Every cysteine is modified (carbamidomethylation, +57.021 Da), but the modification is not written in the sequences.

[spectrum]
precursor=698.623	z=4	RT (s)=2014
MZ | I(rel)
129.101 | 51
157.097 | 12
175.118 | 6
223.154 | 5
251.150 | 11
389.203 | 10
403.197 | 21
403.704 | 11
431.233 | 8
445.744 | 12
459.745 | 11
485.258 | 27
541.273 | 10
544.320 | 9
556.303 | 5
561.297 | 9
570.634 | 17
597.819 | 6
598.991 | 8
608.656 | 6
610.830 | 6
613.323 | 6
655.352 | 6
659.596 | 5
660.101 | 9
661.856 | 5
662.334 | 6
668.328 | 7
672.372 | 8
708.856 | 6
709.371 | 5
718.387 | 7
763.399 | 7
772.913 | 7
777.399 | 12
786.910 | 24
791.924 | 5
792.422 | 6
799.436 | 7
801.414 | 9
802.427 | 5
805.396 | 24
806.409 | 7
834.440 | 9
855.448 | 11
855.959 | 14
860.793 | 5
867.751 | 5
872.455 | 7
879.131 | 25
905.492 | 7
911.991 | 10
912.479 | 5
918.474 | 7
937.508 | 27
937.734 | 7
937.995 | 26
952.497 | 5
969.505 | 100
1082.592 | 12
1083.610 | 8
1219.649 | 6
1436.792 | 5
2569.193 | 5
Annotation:
* 175.118 = y1
* 431.233 = y3
* 544.320 = y4
* 672.372 = y5
* 801.414 = y6
* 872.455 = y7
* 969.505 = y8
* 485.258 = y8++
* 1082.592 = y9
* 1219.649 = y10
* 799.436 = y13++
* 855.959 = y14++
* 937.508 = y15++
* 879.131 = y22+++
* 659.596 = y22++++
* 157.097 = b2
* 668.328 = b7
* 805.396 = b8
* 403.197 = b8++
* 918.474 = b9
* 459.745 = b9++
* 541.273 = b10++
* 597.819 = b11++
* 661.856 = b12++
* 718.387 = b13++
* 786.910 = b14++
* 855.448 = b15++
* 570.634 = b15+++
* 911.991 = b16++
* 655.352 = y5-NH3
* 952.497 = y8-NH3
* 709.371 = b13-H2O++
* 129.101 = a2
* 777.399 = a8
* 223.154 = int HI-CO
* 251.150 = int HI
Interpretation: GVGPNKDHIYLQLHHLPAEQLQQR 0.99
Calculated mass: 2790.4678 Da; Intensity explained: 72%; Bonds covered: 17 of 23; Source protein: Succinate dehydrogenase [ubiquinone] flavoprotein subunit, mitochondrial (sdha-2, O44954); Protein's organism: Caenorhabditis elegans

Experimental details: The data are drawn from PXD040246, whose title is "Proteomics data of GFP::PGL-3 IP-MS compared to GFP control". The sample under study is from Caenorhabditis elegans. The sample: material: embryos; treatment: heat stress (26 °C); extract: GFP-Trap immunoprecipitation. The sample was digested using trypsin. Which instrument and fragmentation? Orbitrap Exploris 480 and HCD.